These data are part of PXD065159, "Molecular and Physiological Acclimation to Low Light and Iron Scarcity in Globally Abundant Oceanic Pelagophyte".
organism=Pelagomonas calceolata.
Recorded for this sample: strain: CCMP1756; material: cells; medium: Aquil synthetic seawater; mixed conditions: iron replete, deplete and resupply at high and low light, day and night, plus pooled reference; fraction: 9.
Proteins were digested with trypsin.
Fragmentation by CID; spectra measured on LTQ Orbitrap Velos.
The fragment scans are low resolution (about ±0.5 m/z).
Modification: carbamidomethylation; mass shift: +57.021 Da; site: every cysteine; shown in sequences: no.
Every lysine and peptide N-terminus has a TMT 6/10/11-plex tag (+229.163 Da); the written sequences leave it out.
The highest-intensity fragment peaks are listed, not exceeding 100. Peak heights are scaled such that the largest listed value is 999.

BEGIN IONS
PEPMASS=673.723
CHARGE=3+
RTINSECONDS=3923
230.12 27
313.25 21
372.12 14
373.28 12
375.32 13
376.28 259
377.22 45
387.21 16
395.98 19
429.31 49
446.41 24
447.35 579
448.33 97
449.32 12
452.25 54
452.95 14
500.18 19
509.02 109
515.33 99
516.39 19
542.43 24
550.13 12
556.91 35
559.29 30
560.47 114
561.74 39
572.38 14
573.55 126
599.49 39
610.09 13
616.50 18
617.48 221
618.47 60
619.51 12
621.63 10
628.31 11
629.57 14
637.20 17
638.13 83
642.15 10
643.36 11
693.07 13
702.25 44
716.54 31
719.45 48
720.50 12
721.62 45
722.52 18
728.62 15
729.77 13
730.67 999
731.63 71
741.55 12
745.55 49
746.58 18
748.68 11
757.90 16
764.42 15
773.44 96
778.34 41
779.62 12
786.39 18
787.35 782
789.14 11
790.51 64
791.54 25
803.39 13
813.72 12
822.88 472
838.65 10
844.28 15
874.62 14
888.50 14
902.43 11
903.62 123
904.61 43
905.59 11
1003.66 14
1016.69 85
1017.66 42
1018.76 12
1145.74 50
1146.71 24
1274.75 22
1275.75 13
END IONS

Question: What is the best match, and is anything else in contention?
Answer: DAVGFALLEEQGIAK, very strong, 99%

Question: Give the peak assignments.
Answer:
y1 376.28
y1 iso1 377.22
y2 447.35
y2 iso1 448.33
b7++ 452.25
b8++ 509.02
b3 515.33
b3 iso1 516.39
y3-H2O 542.43
y3 560.47
b9++ 573.55
y4-H2O 599.49
y4 617.48
y4 iso1 618.47
b10++ 638.13
b5 719.45
b5 iso1 720.50
b12-H2O++ 721.62
b12++ 730.67
y5 745.55
y5 iso1 746.58
b6-NH3 773.44
b13++ 787.35
b6 790.51
b6 iso1 791.54
b14++ 822.88
b7 903.62
b7 iso1 904.61
b8 1016.69
b8 iso1 1017.66
b9 1145.74
b9 iso1 1146.71
b10 1274.75
b10 iso1 1275.75

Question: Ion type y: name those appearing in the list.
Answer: y1, y2, y3, y4 and y5.

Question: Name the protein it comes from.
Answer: Alanine--tRNA ligase (PECAL_5P04600, A0A8J2X5F8), residues 772 to 786.

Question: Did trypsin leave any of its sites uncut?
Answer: There are none.

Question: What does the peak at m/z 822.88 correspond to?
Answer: m/z 822.88 is labelled b14++, which refers to the first 14 residues (DAVGFALLEEQGIA), charge 2+.